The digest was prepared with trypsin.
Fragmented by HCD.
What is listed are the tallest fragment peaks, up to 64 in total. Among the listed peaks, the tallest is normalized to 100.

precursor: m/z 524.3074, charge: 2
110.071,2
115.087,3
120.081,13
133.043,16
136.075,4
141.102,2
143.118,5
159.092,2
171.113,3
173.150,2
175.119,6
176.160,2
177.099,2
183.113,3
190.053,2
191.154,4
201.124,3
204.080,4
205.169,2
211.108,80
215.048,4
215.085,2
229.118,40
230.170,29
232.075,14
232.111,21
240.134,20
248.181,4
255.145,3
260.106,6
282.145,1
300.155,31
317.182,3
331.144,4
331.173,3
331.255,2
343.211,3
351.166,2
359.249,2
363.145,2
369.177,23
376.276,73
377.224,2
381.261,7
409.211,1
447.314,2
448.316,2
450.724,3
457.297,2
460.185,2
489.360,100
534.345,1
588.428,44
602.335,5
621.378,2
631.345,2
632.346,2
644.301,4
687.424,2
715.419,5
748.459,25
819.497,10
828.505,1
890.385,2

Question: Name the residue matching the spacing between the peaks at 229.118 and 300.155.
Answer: A difference of 71.037 is observed; it matches alanine (A), residue mass 71.037.

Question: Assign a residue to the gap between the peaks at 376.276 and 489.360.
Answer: The gap is 113.084, which matches leucine or isoleucine (L/I), residue mass 113.084.

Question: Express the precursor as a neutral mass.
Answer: 1046.600 Da [(m/z − 1.00728) × 2].

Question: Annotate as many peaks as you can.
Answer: 376.28 = y1+, 489.36 = y2+, 588.43 = y3+, 748.46 = y4+, 819.50 = y5+, 229.12 = b2+, 300.16 = b3+, 460.19 = b4+, 359.25 = y1-NH3+, 211.11 = b2-H2O+, 282.15 = b3-H2O+, 201.12 = a2+, 143.12 = int. VA-CO, 171.11 = int. VA, 204.08 = int. AC[Carbamidomethyl]-CO, 232.08 = int. AC[Carbamidomethyl], 232.11 = int. C[Carbamidomethyl]V-CO, 260.11 = int. C[Carbamidomethyl]V, 331.14 = int. VAC[Carbamidomethyl], 133.04 = Imm-C(cam), 230.17 = whole tag

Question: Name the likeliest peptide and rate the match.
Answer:
1) [Acetyl]-SVAC[Carbamidomethyl]VLK[TMT6plex] (0.99)

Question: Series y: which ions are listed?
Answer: y1, y2, y3, y4 and y5.

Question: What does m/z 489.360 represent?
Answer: m/z 489.360 is identified as y2+, representing the last 2 residues (LK), charge 1+.